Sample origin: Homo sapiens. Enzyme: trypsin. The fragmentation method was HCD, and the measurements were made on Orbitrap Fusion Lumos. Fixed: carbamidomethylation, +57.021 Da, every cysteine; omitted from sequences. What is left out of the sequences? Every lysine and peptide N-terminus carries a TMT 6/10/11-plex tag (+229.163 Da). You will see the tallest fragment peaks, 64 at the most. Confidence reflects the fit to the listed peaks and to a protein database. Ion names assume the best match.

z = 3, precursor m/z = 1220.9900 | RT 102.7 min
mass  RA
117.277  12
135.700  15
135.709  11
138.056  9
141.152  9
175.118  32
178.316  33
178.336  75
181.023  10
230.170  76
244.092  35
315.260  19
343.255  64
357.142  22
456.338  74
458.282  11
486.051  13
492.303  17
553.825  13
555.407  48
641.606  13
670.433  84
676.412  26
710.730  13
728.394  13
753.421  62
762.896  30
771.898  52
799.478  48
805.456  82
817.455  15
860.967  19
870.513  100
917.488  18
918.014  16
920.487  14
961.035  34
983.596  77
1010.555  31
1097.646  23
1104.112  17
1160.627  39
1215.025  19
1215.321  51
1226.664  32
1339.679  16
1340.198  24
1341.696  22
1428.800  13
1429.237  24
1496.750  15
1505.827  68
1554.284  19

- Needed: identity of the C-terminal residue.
  R = arginine.

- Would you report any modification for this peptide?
  The answer is no.

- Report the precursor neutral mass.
  By the relation M = (m/z − 1.00728) × 3, M is 3659.948 Da.

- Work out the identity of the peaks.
  - 175.118: y1 +R
- 676.412: y5
- 805.456: y6 +E
- 920.487: y7 +D
- 1505.827: y10 +PKM
- 753.421: y10++
- 817.455: y11++ +Q
- 860.967: y12++ +S
- 961.035: y14++ +SL
- 1010.555: y15++ +V
- 1160.627: y18++ +NSV
- 1339.679: y21++ +NED
- 343.255: b1 +L
- 456.338: b2 +I
- 555.407: b3 +V
- 670.433: b4 +D
- 799.478: b5 +E
- 870.513: b6 +A
- 983.596: b7 +I
- 1097.646: b8 +N
- 1226.664: b9 +E
- 1341.696: b10 +D
- 315.260: a1
- 1215.321: p-NH3+++
- 244.092: int(NE)
- 230.170: tag ion

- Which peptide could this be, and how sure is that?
  LIVDEAINEDNSVVSLSQPKMDELQLFR
Conf.: confident

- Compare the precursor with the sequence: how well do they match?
  Error -0.1 ppm vs. calculated m/z 1220.9901.

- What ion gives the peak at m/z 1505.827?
  What appears at m/z 1505.827 is y10, namely the last 10 residues (PKMDELQLFR), charge 1+.